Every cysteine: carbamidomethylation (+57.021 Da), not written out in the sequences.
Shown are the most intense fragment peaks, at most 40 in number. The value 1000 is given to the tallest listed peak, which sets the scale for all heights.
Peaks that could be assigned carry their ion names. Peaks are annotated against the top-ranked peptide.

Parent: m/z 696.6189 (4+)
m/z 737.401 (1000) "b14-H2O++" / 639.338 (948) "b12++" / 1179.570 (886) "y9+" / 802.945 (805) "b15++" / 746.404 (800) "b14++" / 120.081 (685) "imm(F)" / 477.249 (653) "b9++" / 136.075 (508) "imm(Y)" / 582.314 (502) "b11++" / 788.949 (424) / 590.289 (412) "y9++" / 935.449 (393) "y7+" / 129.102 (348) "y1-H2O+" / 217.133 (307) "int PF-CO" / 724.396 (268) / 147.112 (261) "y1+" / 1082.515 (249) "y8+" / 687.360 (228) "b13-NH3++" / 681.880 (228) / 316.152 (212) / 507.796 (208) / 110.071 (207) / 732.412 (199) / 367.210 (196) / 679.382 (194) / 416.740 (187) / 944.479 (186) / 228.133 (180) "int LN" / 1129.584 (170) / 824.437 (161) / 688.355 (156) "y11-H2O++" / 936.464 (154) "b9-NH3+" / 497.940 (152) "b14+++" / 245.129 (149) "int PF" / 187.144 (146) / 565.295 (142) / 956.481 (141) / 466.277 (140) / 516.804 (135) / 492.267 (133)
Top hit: RAAAPDRTNPLNITLPFSFIDYYK [probable]
Modifications: none | Elemental formula: C129H195N33O36 | Calculated mass: 2782.4442 Da | Precursor error: +0.8 ppm | Matched intensity: 73% | Measured neutral mass: 2782.446 Da | Stretches of unproven order: R1-N9, P10-L11, I13-T14, S18-Y23

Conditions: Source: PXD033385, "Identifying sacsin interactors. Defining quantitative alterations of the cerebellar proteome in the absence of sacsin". The study covers Homo sapiens and Mus musculus. Experimental condition: strain: C57BL/6; material: cerebellum; genotype: Sacs knockout; extract: whole tissue lysate (8 M urea); method: Orbitrap Exploris 480. The digestion used trypsin. The technique used to fragment the peptides was HCD.